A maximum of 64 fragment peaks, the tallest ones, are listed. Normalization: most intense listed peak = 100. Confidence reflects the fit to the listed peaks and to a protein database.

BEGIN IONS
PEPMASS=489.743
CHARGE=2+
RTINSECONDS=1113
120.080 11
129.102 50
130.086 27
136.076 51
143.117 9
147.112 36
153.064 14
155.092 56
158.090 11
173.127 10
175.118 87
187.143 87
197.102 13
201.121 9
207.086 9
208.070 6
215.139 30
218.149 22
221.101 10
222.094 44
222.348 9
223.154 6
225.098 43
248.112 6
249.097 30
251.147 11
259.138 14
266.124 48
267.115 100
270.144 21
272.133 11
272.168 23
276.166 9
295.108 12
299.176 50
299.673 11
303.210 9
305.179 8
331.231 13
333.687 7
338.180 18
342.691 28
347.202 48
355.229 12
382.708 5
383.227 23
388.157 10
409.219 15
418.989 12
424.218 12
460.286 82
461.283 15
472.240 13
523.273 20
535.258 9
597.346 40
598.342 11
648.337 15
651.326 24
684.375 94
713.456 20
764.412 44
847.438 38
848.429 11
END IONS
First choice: MYSHLATR [99%]
Molecular formula: C42H67N13O12S
Explained intensity: 49%
Bond coverage: 7 of 7
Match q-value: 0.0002
From protein: URB2 ribosome biogenesis 2 homolog (S. cerevisiae) (Urb2, E9Q7L1)
Position in protein: 1431-1438
Species: Mus musculus
Order not shown by the fragments: none
Peak identities:
ion	m/z
y1	175.118
y2	276.166
y3	347.202
y4	460.286
y5	597.346
y5²⁺	299.176
y6	684.375
y6²⁺	342.691
y7	847.438
y7²⁺	424.218
b2	295.108
y1-NH3	158.090
y2-NH3	259.138
y6-H2O²⁺	333.687
a2	267.115
internal SH-CO	197.102
internal SH-H2O	207.086
internal HL-CO	223.154
internal SH	225.098
internal HL	251.147
internal SHL	338.180
internal YSH	388.157
internal SHLA	409.219
immonium Y	136.076

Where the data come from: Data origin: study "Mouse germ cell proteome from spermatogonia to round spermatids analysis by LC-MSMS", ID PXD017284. The sample analysed here came from Mus musculus. Sample conditions: material: male germ cells; fraction: fraction 4. Digestion enzyme: trypsin. Acquired on Q Exactive HF with HCD.